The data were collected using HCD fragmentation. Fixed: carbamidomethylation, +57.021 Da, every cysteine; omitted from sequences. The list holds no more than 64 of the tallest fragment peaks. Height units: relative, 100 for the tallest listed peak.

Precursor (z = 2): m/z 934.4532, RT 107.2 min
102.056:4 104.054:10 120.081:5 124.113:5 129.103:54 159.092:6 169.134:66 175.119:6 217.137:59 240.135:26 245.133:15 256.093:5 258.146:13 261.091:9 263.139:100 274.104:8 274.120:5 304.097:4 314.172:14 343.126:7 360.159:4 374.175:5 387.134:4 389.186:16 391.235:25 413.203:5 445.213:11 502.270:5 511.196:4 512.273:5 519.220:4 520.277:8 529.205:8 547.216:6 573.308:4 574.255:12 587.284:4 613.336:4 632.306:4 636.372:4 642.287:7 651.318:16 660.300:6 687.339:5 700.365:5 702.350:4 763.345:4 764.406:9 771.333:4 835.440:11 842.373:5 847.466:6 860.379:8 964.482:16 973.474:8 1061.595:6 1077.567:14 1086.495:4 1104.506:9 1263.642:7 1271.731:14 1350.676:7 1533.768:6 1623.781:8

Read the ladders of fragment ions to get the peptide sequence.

For precursor m/z 934.4532 and charge 2+: neutral mass 1866.892 Da.

y ladder, starting at 19.018 for water plus a proton, read from the C-terminus:
y2 263.139: +244.121 = a gap that fits F + P, or L/I + M (order open)
y3 391.235: +128.096 = K
y4 520.277: +129.042 = E
y5 651.318: +131.041 = M
y6 764.406: +113.088 = L/I
y7 835.440: +71.034 = A
y8 964.482: +129.042 = E
y9 1077.567: +113.085 = L/I
y10 1263.642: +186.075 = W
y11 1350.676: +87.034 = S
y 1623.781: +273.105 = a gap that fits C(+57.02) + L/I, or S + W (order open)
The whole peptide (MH+) lies 244.12 above the last y ion, matching a gap that fits F + P, or L/I + M (order open)

The b ions, taken from the N-terminus, build up from a proton (1.007):
b2 245.133: +244.126 = a gap that fits F + P, or L/I + M (order open)
b3 360.159: +115.026 = a gap consistent with D
b 1104.506: +744.347 = an unread stretch

Given the precursor mass, the b ion at 360.159 and the y ion at 1350.676 break bonds that are 158.07 apart: a gap that fits A + S, or G + T (order open)

Reading, N- to C-terminus: [gap 244.126][gap 115.026][gap 158.07]SWLEALMEK[gap 244.121] (unresolved stretches are given as masses). L is written for L/I.

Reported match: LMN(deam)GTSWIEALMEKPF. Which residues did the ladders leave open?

LM weighs 244.125, for the gap of 244.126.
N(deam) weighs 115.027, for the gap of 115.026.
GT weighs 158.069, for the gap of 158.07.
PF weighs 244.121, for the gap of 244.121.
Whole peptide: calculated 1866.890 Da, measured 1866.892.

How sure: 99%
Peak identities:
- Imm-E, 102.056
- Imm-M, 104.054
- Imm-F, 120.081
- Imm-W, 159.092
- a(2), 217.137
- int(EK-H2O), 240.135
- b(2), 245.133
- int(N(deam)GT-H2O), 256.093
- int(EK), 258.146
- int(ME), 261.091
- y(2), 263.139
- int(N(deam)GT), 274.104
- int(SW), 274.120
- int(MN(deam)G), 304.097
- int(IEA), 314.172
- b(3), 360.159
- int(LME), 374.175
- int(MEK), 389.186
- y(3), 391.235
- int(EALM), 445.213
- y(4)-H2O, 502.270
- y(4), 520.277
- y(5), 651.318
- y(6), 764.406
- y(7), 835.440
- y(8), 964.482
- y(9), 1077.567
- b(10)-H2O, 1086.495
- b(10), 1104.506
- y(10), 1263.642
- y(11), 1350.676
- y(14), 1623.781